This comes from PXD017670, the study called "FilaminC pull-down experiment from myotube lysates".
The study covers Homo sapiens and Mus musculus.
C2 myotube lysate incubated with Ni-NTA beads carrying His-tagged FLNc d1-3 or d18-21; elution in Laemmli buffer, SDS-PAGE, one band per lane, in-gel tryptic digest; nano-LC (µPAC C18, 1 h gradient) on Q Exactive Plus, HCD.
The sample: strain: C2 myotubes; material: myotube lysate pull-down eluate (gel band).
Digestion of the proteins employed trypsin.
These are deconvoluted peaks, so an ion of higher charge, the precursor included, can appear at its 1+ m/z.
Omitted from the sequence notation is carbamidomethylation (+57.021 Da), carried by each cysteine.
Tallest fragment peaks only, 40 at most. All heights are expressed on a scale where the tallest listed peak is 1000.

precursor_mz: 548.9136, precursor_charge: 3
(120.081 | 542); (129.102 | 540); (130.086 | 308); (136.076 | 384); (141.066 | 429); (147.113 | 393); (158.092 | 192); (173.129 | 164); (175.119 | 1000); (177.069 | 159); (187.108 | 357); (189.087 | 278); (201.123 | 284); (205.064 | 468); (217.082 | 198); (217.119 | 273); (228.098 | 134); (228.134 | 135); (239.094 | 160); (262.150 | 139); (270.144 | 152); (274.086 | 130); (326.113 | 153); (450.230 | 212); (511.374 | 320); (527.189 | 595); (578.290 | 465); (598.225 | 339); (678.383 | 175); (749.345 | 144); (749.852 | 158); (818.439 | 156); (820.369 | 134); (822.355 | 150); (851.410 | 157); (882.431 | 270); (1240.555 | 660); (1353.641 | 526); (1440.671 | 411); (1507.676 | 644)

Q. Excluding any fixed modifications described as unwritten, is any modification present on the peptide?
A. Yes. To report: oxidation on M1.

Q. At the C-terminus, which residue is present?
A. That is arginine (R).

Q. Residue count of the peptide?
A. 14 residues long.

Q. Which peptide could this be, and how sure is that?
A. M[+15.9949]GSIFDREDQTSSR
Confidence: confident

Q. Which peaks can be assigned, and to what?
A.
F immonium: 120.081
b2-CH4SO: 141.066
y1-NH3: 158.092
SI-CO internal: 173.129
y1: 175.119
a2: 177.069
TS internal: 189.087
SI internal: 201.123
b2: 205.064
b3-CH4SO: 228.098
y2: 262.150
b3-H2O: 274.086
y4: 450.230
y5: 578.290
y13²⁺: 749.345
y13²⁺ 13C: 749.852
y7: 822.355
y10: 1240.555
y11: 1353.641
y12: 1440.671

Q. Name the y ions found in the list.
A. y1, y2, y4, y5, y7, y10, y11, y12 and y13.

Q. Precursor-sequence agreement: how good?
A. The error is -1.2 ppm relative to the theoretical m/z of 548.9143.